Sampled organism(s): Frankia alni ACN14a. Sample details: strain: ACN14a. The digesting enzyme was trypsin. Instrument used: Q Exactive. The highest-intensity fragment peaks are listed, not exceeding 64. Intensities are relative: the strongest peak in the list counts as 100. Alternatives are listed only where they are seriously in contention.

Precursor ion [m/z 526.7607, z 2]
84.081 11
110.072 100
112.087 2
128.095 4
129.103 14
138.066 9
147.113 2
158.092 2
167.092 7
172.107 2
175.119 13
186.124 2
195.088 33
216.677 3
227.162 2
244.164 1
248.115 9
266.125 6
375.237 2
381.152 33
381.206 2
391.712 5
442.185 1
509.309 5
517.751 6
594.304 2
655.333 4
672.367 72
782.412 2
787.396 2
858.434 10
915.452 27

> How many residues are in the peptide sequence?
Length: 10 residues.

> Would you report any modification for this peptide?
Negative.

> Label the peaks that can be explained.
175.12 (y1+); 375.24 (y3+); 672.37 (y6+); 787.40 (y7+); 858.43 (y8+); 915.45 (y9+); 195.09 (b2+); 266.13 (b3+); 381.15 (b4+); 158.09 (y1-NH3+); 248.12 (b3-H2O+); 167.09 (a2+); 517.75 (prec-H2O++); 110.07 (Imm-H); 112.09 (Imm-R-NH3)

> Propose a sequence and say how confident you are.
HGADPAETVR (0.99)